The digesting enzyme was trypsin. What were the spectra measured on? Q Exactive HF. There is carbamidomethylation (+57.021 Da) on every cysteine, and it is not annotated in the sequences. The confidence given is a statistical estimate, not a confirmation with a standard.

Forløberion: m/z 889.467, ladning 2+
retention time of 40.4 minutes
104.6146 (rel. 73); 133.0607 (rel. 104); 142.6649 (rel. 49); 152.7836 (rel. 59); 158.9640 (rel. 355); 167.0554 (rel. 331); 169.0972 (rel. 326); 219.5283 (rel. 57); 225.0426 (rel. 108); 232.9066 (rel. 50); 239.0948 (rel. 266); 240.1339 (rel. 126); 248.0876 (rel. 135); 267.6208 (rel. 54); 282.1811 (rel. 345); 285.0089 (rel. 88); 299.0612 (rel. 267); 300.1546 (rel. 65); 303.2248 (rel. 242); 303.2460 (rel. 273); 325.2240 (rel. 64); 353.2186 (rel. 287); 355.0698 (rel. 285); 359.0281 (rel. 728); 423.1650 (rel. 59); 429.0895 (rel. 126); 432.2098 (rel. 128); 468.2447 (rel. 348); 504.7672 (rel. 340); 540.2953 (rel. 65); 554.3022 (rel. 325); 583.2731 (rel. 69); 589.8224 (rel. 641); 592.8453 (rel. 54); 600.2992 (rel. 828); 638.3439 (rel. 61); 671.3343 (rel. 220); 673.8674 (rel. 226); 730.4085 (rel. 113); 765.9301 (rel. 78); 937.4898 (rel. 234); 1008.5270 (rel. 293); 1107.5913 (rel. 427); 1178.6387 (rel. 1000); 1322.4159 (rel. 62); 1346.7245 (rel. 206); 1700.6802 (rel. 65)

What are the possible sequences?
KPTCHITVAVAPALADN
How sure: 99%

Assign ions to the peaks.
133.0607 (y1), 248.0876 (y2), 432.2098 (y4), 600.2992 (y6), 671.3343 (y7), 937.4898 (b8), 1008.5270 (b9), 504.7672 (b9++), 1107.5913 (b10), 554.3022 (b10++), 1178.6387 (b11), 589.8224 (b11++), 638.3439 (b12++), 1346.7245 (b13), 673.8674 (b13++), 730.4085 (b14++), 765.9301 (b15++), 583.2731 (y6-NH3), 169.0972 (internal AP), 240.1339 (internal APA), 282.1811 (internal PAL), 300.1546 (internal LAD), 353.2186 (internal APAL), 468.2447 (internal PALAD)

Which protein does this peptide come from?
Large ribosomal subunit protein uL22 (rplV, P73315), residues 105 to 121.